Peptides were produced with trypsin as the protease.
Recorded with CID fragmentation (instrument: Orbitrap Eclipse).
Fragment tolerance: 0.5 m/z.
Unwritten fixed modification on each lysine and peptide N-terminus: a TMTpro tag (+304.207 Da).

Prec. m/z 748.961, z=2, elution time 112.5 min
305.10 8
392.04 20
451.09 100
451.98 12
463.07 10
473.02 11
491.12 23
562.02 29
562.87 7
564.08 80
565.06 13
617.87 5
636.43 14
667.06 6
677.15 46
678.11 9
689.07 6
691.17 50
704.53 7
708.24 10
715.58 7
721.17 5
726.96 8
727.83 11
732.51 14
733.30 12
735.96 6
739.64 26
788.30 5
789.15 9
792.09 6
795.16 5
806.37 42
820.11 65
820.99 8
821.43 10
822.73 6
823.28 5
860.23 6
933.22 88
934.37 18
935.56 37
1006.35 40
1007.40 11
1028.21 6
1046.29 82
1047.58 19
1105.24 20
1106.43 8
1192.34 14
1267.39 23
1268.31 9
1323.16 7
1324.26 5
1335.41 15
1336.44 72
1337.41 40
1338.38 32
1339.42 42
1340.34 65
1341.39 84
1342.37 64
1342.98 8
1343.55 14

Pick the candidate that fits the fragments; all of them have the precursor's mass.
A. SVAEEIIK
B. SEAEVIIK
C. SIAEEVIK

Answer: A (SVAEEIIK). How many b and y ions match? 14 for A, 9 for B and 7 for C.

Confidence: 99%
Explained peaks: 451.09 (y1), 933.22 (b6), 1046.29 (b7), 564.08 (y2), 820.11 (b5), 691.17 (b4), 677.15 (y3), 806.37 (y4), 1006.35 (y6), 935.56 (y5), 562.02 (b3), 739.64 (precursor-H2O 2+), 491.12 (b2), 1105.24 (y7), 392.04 (b1), 934.37 (b6 iso1), 565.06 (y2 iso1), 451.98 (y1 iso1), 1007.40 (y6 iso1), 473.02 (b2-H2O), 463.07 (a2), 789.15 (y4-NH3), 678.11 (y3 iso1), 1106.43 (y7 iso1), 820.99 (b5 iso1), 562.87 (b3 iso1), 792.09 (a5), 1028.21 (b7-H2O), 788.30 (y4-H2O)